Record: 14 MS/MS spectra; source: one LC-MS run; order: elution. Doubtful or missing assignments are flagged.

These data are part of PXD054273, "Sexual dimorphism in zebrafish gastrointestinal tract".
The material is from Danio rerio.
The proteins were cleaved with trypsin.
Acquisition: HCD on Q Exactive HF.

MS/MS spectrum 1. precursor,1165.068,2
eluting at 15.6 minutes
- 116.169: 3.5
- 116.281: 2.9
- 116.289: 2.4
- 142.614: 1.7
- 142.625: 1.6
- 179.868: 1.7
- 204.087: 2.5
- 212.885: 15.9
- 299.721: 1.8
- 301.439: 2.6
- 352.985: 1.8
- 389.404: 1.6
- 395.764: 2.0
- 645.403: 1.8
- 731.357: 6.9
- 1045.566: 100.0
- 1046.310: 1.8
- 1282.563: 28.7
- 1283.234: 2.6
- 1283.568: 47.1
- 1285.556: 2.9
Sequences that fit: unknown

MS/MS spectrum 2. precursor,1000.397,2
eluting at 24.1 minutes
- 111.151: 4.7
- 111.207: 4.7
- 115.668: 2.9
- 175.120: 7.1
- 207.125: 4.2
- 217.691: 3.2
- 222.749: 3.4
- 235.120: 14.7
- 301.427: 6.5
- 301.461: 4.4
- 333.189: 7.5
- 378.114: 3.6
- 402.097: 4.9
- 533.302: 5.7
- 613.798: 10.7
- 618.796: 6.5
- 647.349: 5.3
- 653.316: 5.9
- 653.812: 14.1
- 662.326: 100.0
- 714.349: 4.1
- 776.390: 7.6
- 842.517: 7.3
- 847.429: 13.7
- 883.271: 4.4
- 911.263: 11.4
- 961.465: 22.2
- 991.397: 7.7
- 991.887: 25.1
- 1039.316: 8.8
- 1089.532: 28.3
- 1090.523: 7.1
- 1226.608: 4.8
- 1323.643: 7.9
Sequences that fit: {"C(+39.99)EEC(+57.02)DPHQNAENSISAR": 0.70}
Fragment ions: y1 (175.120), y3 (333.189), y5 (533.302), y6 (647.349), y7 (776.390), y8 (847.429), y9 (961.465), y10 (1089.532), y11^2 (613.798), y12 (1323.643), y12^2 (662.326), b3 (402.097), b7 (911.263), b8 (1039.316), y12-H2O^2 (653.316), y12-NH3^2 (653.812), a7 (883.271), prec-H2O^2 (991.397), prec-NH3^2 (991.887), internal PH-CO (207.125), internal PH (235.120)

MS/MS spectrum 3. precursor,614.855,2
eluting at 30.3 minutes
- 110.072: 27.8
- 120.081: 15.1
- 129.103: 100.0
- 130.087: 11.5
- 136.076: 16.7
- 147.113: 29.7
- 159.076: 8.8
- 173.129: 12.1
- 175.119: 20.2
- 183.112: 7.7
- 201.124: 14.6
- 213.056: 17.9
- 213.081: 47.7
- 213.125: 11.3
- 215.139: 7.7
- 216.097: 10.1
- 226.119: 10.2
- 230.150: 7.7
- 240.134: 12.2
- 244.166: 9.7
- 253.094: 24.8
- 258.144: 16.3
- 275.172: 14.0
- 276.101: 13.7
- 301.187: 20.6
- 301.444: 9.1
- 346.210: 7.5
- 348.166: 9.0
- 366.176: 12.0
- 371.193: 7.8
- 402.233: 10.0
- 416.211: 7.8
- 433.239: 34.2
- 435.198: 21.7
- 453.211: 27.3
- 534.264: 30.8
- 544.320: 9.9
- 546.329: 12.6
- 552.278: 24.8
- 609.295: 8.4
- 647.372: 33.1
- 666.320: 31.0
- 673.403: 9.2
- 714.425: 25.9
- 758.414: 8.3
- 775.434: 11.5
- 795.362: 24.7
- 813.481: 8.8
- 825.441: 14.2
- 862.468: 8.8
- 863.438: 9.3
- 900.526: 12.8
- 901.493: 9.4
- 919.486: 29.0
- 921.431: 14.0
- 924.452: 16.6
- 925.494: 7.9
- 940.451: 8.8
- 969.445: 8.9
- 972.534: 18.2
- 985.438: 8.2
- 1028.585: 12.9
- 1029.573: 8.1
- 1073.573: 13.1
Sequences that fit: {"VTGASVGIGAAVAR": 0.99}
Explained intensity: 15%
Bond coverage: 7 of 13
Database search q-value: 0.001
Protein match: Dehydrogenase/reductase SDR family member 11 (dhrs11a, A5WUM7)
Species: Danio rerio
Fragment ions: y1 (175.119), y6 (544.320), y8 (714.425), y10 (900.526), y12 (1028.585), b2 (201.124), b3 (258.144), b5 (416.211), b2-H2O (183.112), b3-H2O (240.134), a2 (173.129), a3 (230.150)

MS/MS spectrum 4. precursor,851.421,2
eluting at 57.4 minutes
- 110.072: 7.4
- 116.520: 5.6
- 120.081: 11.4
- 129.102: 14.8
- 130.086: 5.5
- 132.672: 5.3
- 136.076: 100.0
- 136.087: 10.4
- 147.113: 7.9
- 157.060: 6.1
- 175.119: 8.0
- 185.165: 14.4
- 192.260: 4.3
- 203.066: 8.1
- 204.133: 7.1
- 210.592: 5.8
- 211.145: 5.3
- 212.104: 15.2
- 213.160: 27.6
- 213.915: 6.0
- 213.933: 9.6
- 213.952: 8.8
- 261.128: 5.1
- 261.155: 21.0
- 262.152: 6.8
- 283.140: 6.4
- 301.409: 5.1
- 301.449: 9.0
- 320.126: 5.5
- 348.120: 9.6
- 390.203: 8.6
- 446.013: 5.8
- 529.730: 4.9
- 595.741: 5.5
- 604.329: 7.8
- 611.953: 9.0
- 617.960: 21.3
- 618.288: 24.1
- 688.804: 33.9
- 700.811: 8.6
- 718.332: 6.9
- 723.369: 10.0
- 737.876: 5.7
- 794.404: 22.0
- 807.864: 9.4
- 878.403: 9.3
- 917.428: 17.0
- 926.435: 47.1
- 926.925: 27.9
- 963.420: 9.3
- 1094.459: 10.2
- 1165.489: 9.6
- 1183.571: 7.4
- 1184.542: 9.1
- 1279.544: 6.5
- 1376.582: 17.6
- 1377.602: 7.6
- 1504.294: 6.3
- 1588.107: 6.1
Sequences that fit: {"VLLPNAMEDDGTGLEK": 0.99}
Explained intensity: 23%
Bond coverage: 8 of 15
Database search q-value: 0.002
Protein match: Serpin B6 (serpinb1l3, Q7T309)
Species: Danio rerio
Fragment ions: y1 (147.113), y6 (604.329), y9 (963.420), y10 (1094.459), y11 (1165.489), y12 (1279.544), y13 (1376.582), y13^2 (688.804), b2 (213.160), y1-H2O (129.102), y1-NH3 (130.086), a2 (185.165), internal PNA (283.140)

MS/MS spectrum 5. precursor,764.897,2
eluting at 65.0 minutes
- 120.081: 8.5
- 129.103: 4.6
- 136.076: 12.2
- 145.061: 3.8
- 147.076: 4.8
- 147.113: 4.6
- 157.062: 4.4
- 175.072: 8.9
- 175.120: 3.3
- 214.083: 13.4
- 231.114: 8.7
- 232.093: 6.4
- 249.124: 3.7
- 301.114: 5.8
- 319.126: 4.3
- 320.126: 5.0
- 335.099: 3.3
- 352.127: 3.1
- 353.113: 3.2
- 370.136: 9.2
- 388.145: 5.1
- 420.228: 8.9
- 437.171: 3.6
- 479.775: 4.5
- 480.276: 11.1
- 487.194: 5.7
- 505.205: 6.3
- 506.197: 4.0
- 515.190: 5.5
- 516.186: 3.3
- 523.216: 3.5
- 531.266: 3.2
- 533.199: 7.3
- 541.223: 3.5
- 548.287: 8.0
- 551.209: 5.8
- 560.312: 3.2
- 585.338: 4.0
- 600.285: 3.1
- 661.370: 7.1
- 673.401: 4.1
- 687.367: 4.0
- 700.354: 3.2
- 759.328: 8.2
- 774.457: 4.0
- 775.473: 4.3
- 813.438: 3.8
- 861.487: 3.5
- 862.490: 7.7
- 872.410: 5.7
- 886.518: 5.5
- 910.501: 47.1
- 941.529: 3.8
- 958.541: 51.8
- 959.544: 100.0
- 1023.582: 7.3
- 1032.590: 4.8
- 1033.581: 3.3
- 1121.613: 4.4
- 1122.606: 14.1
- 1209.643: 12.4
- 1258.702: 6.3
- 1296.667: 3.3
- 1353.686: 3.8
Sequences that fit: {"SC(+57.02)GSLLPEVPLAER isolated at M+1": 0.50}
Fragment ions: y1 (175.120), y5 (585.338), y7 (813.438), y8 (910.501), y9 (1023.582), b5 (505.205), b13 (1353.686), b5-H2O (487.194), b6-H2O (600.285)

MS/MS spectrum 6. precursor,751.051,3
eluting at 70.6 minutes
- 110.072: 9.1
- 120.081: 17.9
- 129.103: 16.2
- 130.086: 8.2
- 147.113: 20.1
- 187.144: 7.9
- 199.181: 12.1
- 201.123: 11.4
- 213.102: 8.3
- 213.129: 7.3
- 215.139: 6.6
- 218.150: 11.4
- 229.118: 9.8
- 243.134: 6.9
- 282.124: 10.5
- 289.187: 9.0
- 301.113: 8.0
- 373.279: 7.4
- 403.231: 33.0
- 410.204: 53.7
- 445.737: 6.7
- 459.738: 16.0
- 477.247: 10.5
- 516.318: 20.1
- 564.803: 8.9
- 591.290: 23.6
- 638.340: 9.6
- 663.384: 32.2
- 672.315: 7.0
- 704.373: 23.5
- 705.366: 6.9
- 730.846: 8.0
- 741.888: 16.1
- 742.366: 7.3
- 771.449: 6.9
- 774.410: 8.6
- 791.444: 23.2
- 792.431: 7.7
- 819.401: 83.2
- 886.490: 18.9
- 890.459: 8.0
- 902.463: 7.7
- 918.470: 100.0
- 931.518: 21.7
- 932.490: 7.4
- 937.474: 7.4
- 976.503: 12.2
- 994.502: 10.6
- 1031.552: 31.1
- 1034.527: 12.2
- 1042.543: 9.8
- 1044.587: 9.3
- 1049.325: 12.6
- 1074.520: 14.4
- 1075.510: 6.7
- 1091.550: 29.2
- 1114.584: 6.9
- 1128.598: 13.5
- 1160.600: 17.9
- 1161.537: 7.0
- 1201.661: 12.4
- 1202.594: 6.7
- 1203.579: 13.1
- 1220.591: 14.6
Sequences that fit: {"(+43.01)-SAQTNLFISWQLNDKSDLK": 0.15, "LTLHGLQQYYC(+57.02)KLKDNEK": 0.15}
Fragment ions (top candidate): y1 (147.113), y6 (705.366), y8 (932.490), b8 (918.470), y1-H2O (129.103), y1-NH3 (130.086), y9-H2O (1042.543), y15-NH3^2 (902.463), Imm-F (120.081)

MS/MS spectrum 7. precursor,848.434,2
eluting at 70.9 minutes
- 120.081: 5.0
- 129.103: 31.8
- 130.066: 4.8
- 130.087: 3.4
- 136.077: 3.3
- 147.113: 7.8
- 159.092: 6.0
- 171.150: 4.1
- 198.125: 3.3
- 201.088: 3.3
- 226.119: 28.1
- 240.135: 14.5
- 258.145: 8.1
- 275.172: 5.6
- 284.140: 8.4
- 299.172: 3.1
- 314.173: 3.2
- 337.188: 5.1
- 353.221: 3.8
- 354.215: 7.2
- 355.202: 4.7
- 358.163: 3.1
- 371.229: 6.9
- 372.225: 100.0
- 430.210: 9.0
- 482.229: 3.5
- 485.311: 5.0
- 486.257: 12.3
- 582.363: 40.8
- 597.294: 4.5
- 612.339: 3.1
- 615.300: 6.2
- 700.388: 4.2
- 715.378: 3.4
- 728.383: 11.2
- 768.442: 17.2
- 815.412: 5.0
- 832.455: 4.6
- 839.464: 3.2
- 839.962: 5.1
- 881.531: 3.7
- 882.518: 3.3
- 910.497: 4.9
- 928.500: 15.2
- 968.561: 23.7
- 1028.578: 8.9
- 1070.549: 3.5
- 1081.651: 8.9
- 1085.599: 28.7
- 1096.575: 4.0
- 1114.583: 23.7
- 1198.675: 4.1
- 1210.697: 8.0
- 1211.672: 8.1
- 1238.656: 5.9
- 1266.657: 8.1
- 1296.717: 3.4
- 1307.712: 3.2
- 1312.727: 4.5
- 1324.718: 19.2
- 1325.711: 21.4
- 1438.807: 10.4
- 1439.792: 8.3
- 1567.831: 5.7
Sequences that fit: unidentified

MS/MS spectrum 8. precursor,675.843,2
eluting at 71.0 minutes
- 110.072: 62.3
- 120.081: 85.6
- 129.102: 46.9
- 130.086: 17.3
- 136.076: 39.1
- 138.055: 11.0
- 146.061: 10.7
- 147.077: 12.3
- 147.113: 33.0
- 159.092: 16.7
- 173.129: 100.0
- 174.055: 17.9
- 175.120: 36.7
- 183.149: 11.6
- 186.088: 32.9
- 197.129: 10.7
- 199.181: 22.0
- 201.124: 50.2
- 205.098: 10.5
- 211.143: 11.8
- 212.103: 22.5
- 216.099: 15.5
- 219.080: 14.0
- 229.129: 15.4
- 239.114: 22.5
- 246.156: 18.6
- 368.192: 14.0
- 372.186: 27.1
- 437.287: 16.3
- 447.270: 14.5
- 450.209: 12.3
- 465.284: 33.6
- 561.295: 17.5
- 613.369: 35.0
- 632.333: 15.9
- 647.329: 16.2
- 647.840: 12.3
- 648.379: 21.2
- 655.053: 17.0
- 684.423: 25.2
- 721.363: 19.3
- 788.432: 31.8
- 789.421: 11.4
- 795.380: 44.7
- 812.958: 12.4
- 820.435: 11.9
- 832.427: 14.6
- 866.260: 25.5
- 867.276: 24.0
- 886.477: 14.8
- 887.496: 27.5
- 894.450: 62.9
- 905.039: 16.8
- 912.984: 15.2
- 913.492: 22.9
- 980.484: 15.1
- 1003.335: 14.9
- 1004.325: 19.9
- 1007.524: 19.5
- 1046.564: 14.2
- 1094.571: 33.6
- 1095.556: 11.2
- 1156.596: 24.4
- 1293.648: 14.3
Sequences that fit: {"AGGASIVTFWDAR": 0.99}
Explained intensity: 26%
Bond coverage: 7 of 12
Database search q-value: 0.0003
Protein match: Alpha-amylase (amy2a, Q6P5J0)
Species: Danio rerio
Fragment ions: y1 (175.120), y2 (246.156), y6 (795.380), y7 (894.450), y8 (1007.524), y9 (1094.571), b3 (186.088), y2-NH3 (229.129), b4-H2O (239.114), internal GAS (216.099), Imm-F (120.081), Imm-W (159.092)

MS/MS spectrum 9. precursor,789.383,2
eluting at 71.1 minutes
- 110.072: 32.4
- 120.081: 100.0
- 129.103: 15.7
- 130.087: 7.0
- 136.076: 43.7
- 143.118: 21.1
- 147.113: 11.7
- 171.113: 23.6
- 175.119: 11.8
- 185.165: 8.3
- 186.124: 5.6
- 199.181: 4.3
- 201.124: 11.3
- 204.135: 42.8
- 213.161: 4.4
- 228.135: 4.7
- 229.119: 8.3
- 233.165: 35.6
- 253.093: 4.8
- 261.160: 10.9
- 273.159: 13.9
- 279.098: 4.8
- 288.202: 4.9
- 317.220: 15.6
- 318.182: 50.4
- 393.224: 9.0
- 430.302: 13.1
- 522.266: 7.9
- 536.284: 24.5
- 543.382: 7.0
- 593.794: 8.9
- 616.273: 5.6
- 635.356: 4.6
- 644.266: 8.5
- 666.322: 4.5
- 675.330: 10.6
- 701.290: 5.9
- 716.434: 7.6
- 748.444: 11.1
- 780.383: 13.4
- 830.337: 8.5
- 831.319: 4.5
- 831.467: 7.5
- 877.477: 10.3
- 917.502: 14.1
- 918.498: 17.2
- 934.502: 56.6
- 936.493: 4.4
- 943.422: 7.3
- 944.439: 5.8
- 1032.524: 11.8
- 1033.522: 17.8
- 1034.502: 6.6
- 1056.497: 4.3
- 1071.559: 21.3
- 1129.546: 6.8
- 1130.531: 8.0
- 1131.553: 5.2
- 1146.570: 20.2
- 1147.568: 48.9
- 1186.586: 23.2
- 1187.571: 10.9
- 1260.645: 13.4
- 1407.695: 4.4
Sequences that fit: {"S(+27.99)IYDHGELLEFAR": 0.50, "(+27.99)-SIYDHGELLEFAR": 0.35}
Protein match: N-acetyltaurine hydrolase (pter, Q0P3Z2)
Species: Danio rerio
Fragment ions (top candidate): y1 (175.119), y3 (393.224), y4 (522.266), y5 (635.356), y6 (748.444), y7 (877.477), y8 (934.502), y9 (1071.559), y9^2 (536.284), y10 (1186.586), y10^2 (593.794), y11^2 (675.330), b2 (229.119), b5 (644.266), b6 (701.290), b7 (830.337), b8 (943.422), b9 (1056.497), y11-H2O^2 (666.322), a2 (201.124), a5 (616.273), prec-H2O^2 (780.383), internal DH (253.093), internal YD (279.098), Imm-H (110.072), Imm-F (120.081), Imm-Y (136.076)

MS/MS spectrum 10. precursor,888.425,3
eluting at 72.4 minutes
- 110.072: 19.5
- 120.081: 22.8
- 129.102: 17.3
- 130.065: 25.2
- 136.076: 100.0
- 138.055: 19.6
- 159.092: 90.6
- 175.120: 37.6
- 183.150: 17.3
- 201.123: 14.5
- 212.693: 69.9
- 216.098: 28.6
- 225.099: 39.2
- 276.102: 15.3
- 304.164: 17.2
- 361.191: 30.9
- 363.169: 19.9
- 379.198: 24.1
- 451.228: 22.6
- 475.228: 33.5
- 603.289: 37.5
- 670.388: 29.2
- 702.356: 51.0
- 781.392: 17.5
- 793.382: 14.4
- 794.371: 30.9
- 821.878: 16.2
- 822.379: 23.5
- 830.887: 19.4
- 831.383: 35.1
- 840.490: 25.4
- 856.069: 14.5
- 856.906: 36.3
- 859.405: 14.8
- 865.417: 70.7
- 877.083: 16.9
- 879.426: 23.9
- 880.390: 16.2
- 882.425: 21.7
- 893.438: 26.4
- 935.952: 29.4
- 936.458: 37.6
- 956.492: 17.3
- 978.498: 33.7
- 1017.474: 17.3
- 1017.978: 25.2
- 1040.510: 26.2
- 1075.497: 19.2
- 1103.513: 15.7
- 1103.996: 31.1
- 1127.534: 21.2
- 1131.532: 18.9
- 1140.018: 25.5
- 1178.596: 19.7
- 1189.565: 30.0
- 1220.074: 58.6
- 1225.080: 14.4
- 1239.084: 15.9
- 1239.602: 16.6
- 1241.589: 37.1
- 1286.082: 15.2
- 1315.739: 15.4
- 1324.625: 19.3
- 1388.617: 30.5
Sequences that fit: {"GSKPSGTYGPVDPTVDTTYRFMER isolated at M+2": 0.55}
Fragment ions: y1 (175.120), y2 (304.164), y6^2 (451.228), y14^2 (865.417), b20^2 (1040.510), y14-NH3^2 (856.906), b17-NH3^2 (821.878), Imm-F (120.081), Imm-Y (136.076), b17-NH3^2 13C (822.379)

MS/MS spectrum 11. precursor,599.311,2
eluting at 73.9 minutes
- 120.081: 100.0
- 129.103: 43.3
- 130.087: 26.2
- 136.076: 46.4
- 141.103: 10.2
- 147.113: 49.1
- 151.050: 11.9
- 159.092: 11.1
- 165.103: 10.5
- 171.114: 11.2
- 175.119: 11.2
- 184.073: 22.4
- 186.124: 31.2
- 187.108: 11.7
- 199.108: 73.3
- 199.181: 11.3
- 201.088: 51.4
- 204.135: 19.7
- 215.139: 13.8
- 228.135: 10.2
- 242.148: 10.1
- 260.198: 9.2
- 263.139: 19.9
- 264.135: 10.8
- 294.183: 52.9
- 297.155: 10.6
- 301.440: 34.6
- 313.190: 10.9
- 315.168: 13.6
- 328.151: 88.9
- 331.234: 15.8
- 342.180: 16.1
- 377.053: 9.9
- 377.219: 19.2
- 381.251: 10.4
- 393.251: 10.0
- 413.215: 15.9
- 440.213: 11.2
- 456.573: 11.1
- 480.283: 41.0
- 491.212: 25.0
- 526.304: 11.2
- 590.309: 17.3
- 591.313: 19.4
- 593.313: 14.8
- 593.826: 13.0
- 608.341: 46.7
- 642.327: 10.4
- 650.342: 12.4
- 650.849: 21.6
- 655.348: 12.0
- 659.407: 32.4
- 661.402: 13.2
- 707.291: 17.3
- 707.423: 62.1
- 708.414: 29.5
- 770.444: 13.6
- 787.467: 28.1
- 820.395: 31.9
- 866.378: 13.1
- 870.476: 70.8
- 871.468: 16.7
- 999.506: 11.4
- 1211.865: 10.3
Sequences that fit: {"(+27.99)-VAEYVQSVFK": 0.90}
Explained intensity: 54%
Bond coverage: 8 of 9
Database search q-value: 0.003
Protein match: Uncharacterized protein LOC767682 (sb:cb283, Q08CQ0)
Species: Danio rerio
Fragment ions: y1 (147.113), y2 (294.183), y3 (393.251), y4 (480.283), y5 (608.341), y7 (870.476), b2 (199.108), b3 (328.151), b4 (491.212), y1-H2O (129.103), y1-NH3 (130.087), y5-NH3 (591.313), a2 (171.114), prec-H2O^2 (590.309), internal SV (187.108), internal AE (201.088), internal VQ (228.135), internal YV (263.139), internal VQS-H2O (297.155), internal VQS (315.168), Imm-F (120.081), Imm-Y (136.076)

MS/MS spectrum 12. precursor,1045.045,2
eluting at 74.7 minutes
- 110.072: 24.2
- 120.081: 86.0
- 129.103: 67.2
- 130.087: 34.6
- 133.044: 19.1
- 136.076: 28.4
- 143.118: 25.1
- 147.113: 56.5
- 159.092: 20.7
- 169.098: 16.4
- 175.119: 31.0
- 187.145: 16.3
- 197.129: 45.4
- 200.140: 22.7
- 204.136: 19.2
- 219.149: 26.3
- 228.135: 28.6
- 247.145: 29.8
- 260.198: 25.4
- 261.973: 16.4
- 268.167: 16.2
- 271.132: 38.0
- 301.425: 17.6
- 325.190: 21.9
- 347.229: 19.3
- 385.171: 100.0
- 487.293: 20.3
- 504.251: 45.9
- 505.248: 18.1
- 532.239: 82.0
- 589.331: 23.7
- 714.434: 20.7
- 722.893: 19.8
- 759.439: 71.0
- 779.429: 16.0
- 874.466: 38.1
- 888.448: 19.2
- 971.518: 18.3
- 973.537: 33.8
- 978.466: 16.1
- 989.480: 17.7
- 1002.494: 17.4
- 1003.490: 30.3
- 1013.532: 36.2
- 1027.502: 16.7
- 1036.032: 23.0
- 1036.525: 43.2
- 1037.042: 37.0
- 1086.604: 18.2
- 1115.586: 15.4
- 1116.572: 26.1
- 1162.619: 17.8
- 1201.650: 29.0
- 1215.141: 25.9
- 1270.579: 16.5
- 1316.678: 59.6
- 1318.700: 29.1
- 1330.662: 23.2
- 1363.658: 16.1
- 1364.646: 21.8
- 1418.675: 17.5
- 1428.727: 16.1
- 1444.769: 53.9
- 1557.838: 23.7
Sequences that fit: {"(+27.99)-IENFIKDDLVDGLNQSIK": 0.90}
Explained intensity: 60%
Bond coverage: 14 of 17
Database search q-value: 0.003
Protein match: Tetraspanin (zgc:64051, Q7T376)
Species: Danio rerio
Fragment ions: y1 (147.113), y2 (260.198), y3 (347.229), y5 (589.331), y7 (759.439), y8 (874.466), y9 (973.537), y10 (1086.604), y11 (1201.650), y12 (1316.678), y13 (1444.769), y13^2 (722.893), y14 (1557.838), y14^2 (779.429), b2 (271.132), b3 (385.171), b4 (532.239), b7 (888.448), b8 (1003.490), b9 (1116.572), b11 (1330.662), y1-H2O (129.103), y1-NH3 (130.087), a4 (504.251), prec-H2O^2 (1036.032), prec-NH3^2 (1036.525), internal LN-CO (200.140), internal LN (228.135), Imm-F (120.081)

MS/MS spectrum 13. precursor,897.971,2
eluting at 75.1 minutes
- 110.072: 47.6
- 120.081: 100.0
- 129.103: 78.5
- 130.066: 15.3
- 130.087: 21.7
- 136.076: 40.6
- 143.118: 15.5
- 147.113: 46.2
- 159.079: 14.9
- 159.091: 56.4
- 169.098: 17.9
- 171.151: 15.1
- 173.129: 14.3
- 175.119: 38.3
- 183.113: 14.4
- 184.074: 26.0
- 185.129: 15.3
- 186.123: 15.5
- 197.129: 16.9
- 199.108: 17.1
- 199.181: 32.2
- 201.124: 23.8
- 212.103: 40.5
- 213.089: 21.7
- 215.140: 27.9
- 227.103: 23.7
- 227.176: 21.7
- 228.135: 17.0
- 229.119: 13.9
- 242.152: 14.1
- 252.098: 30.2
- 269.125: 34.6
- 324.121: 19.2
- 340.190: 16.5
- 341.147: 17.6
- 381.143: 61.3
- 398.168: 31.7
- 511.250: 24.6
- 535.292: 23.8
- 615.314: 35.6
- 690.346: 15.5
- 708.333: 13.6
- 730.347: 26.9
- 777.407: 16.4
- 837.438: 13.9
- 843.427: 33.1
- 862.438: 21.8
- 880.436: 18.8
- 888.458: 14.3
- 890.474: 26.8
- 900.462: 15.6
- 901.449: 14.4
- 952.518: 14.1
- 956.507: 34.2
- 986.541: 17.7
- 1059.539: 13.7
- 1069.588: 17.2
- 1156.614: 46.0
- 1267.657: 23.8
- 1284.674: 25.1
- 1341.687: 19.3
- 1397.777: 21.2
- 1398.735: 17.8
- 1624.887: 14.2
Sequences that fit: {"NPE(+57.02)LQSLLLDSFFSK": 0.55, "(+57.02)-NPELQSLLLDSFFSK": 0.15}
Fragment ions (top candidate): y1 (147.113), y5 (615.314), y6 (730.347), y7 (843.427), y8 (956.507), y9 (1069.588), y9^2 (535.292), y10 (1156.614), y11 (1284.674), y12 (1397.777), b2 (212.103), b3 (398.168), b4 (511.250), b8 (952.518), b11 (1267.657), y1-H2O (129.103), y1-NH3 (130.087), b3-NH3 (381.143), b6-H2O (708.333), Imm-F (120.081)

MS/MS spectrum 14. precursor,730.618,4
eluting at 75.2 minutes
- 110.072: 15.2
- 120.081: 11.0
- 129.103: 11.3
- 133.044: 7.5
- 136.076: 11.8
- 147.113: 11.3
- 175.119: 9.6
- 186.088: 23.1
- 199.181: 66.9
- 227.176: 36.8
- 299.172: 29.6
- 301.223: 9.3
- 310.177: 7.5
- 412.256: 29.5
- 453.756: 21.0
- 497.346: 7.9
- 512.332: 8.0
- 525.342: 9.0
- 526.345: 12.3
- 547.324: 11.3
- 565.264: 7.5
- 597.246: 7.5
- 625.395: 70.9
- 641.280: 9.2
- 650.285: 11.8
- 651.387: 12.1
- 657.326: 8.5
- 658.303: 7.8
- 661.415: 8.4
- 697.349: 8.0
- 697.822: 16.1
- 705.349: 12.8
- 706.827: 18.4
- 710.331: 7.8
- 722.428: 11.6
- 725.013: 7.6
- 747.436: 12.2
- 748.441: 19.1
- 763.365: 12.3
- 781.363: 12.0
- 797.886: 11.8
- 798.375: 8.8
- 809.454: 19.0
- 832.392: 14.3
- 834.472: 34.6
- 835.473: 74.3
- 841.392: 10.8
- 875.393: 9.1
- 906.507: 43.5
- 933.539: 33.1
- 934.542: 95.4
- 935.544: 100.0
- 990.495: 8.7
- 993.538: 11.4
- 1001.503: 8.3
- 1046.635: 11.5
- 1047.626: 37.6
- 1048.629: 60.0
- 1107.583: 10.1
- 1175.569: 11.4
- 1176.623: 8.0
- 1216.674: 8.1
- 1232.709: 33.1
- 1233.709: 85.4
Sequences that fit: {"SSVSDVHSHFESLISSINSPSASYILR": 0.90}
Explained intensity: 20%
Bond coverage: 10 of 26
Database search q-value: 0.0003
Fragment ions: y1 (175.119), y5 (651.387), y6 (722.428), y7 (809.454), y8 (906.507), y8^2 (453.756), y9 (993.538), y10 (1107.583), b12^2 (650.285), b13^2 (706.827), b14^2 (763.365), y4-NH3 (547.324), b12-H2O^2 (641.280), b13-H2O^2 (697.822), b15-H2O^2 (797.886), b16-H2O^2 (841.392), Imm-H (110.072), Imm-F (120.081), Imm-Y (136.076)